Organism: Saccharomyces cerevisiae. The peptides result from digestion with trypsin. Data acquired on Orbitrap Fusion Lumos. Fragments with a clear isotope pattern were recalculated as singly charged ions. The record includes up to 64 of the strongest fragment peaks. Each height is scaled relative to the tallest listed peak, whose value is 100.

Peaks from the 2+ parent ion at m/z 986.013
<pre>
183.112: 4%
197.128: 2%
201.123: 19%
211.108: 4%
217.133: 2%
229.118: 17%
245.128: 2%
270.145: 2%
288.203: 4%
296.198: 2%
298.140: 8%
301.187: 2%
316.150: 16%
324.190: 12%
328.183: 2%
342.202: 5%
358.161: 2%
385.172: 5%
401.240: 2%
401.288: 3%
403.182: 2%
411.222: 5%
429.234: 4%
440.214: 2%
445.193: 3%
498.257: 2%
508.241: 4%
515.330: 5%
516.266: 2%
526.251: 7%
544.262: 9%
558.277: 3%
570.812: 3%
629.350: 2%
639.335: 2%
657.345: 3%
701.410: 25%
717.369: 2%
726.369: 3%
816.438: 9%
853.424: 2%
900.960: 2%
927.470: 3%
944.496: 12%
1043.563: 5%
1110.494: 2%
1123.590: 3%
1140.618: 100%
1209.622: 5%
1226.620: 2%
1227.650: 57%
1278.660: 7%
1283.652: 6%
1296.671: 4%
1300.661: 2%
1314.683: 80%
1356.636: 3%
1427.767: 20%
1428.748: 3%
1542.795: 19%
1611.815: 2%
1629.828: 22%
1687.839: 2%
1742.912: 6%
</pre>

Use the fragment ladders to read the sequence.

At charge 2+, a precursor m/z of 986.013 gives a neutral mass of 1970.011 Da.

y ladder, read from the C-terminal end, beginning with water plus a proton (19.018):
y2 288.203: +269.185 = possibly L/I + R
y3 401.288: +113.085 = L/I
y4 515.330: +114.042 = N
y5 701.410: +186.080 = W
y6 816.438: +115.028 = D
y7 944.496: +128.058 = Q
y8 1043.563: +99.067 = V
y9 1140.618: +97.055 = P
y10 1227.650: +87.032 = S
y11 1314.683: +87.033 = S
y12 1427.767: +113.084 = L/I
y13 1542.795: +115.028 = D
y14 1629.828: +87.033 = S
y15 1742.912: +113.084 = L/I
Last y -> MH+ (whole peptide): 228.11 = possibly D + L/I, or E + V, or M + P

The b-ion series, read from the N-terminus, with a start of 1.007 (one proton):
b2 229.118: +228.111 = possibly D + L/I, or E + V, or M + P
b3 342.202: +113.084 = L/I
b4 429.234: +87.032 = S
b5 544.262: +115.028 = D
b6 657.345: +113.083 = L/I

Together the steps give [228.111]LSDLSSPVQDWNL[269.185], with each open stretch written as its mass. Leu and Ile weigh the same, so both are written L.

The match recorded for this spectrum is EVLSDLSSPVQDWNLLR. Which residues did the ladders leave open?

- EV: calculated 228.111, observed 228.111
- LR: calculated 269.185, observed 269.185
The peptide's calculated mass is 1970.011 Da.

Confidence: 99%
Marked peaks: 1140.62 y_9, 1314.68 y_11, 1227.65 y_10, 701.41 y_5, 1629.83 y_14, 1427.77 y_12, 1542.80 y_13, 201.12 a_2, 229.12 b_2, 316.15 int. LSD, 944.50 y_7, 324.19 b_3-H2O, 816.44 y_6, 544.26 b_5, 298.14 int. LSD-H2O, 526.25 b_5-H2O, 1742.91 y_15, 515.33 y_4, 342.20 b_3, 411.22 b_4-H2O, 1043.56 y_8, 288.20 y_2, 429.23 b_4, 211.11 b_2-H2O, 1296.67 y_11-H2O, 1123.59 y_9-NH3, 657.35 b_6, 570.81 y_9++, 401.29 y_3, 927.47 y_7-NH3, 726.37 b_7-H2O, 440.21 int. PVQD, 516.27 a_5, 639.34 b_6-H2O, 197.13 int. PV, 1611.82 y_14-H2O, 401.24 a_4, 629.35 a_6, 403.18 int. SDLS